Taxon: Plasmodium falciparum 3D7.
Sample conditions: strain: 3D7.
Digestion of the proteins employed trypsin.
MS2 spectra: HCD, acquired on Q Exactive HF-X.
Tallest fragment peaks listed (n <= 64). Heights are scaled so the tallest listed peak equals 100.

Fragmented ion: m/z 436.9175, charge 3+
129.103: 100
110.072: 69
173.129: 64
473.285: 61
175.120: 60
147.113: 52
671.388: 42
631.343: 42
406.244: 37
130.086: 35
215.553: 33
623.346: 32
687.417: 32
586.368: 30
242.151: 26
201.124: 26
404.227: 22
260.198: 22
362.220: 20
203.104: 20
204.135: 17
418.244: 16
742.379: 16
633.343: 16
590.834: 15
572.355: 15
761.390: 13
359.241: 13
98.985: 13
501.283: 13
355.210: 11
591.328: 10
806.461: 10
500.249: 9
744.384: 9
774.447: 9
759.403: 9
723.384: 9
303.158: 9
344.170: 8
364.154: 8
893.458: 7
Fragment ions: [(175.120, "y(1)"), (359.241, "y(3)"), (473.285, "y(4)"), (586.368, "y(5)"), (687.417, "y(6)"), (723.384, "b(6)"), (806.461, "y(7)-H2O"), (404.227, "y(7)-NH3++"), (303.158, "b(5)-NH3++"), (110.072, "immonium H")]
Putative peptide: KLNEHTINALR
Probability correct: 99%
Modifications: none
Calculated mass: 1307.7310 Da
Precursor error: -0.2 ppm
Intensity explained: 29%
Bonds covered: 5 of 10
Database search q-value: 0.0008
Source protein: Cytoadherence linked asexual protein 9 (PF3D7_0935800, Q8I2G2)
Residues: 176-186
Observed mass: 1307.731 Da
Stretches of unproven order: K1-H5, A9-L10